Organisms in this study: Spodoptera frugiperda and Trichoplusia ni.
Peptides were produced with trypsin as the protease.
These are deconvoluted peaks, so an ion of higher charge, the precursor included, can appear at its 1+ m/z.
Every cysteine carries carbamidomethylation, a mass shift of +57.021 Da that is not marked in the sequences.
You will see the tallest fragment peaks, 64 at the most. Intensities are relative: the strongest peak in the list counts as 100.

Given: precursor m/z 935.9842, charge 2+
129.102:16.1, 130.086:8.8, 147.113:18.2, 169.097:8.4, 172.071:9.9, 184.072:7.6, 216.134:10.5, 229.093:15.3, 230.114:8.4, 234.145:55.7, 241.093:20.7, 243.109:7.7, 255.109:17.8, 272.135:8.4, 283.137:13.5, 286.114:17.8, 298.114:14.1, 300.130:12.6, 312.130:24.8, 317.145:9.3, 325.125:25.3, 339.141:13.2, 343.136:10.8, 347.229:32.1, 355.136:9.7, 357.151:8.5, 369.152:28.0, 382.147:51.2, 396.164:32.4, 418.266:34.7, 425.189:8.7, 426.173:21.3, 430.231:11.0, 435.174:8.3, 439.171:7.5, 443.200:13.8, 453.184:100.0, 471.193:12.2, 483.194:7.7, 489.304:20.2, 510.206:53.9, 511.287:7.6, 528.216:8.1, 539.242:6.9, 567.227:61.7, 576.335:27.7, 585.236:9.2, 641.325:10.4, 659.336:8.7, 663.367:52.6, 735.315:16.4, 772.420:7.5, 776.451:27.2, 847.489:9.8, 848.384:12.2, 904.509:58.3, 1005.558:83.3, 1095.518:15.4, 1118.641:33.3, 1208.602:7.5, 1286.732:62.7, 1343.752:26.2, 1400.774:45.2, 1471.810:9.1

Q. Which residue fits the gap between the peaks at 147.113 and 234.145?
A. The gap comes to 87.032. The residue that fits is serine (S), residue mass 87.032.

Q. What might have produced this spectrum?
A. GGGGGGGAGGPALTGALSSAALSK
Confidence in the match: 99%

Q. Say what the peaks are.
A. 453.184: b8-H2O, 1005.558: y11, 1286.732: y14, 567.227: b10-H2O, 904.509: y10, 234.145: y2, 510.206: b9-H2O, 663.367: y7, 382.147: b7-H2O, 1400.774: y16, 418.266: y4, 1118.641: y12, 347.229: y3, 576.335: y6, 776.451: y8, 1343.752: y15, 325.125: b6-H2O, 489.304: y5, 147.113: y1, 286.114: b5, 735.315: b12-H2O, 129.102: y1-H2O, 1095.518: b16, 229.093: b4, 443.200: a8, 471.193: b8, 343.136: b6, 216.134: y2-H2O, 172.071: b3, 847.489: y9, 317.145: int(SSAA), 585.236: b10, 1471.810: y17, 130.086: y1-NH3, 169.097: int(PA), 230.114: int(TGA), 528.216: b9, 243.109: int(GGGA), 511.287: int(PALTGA), 1208.602: b17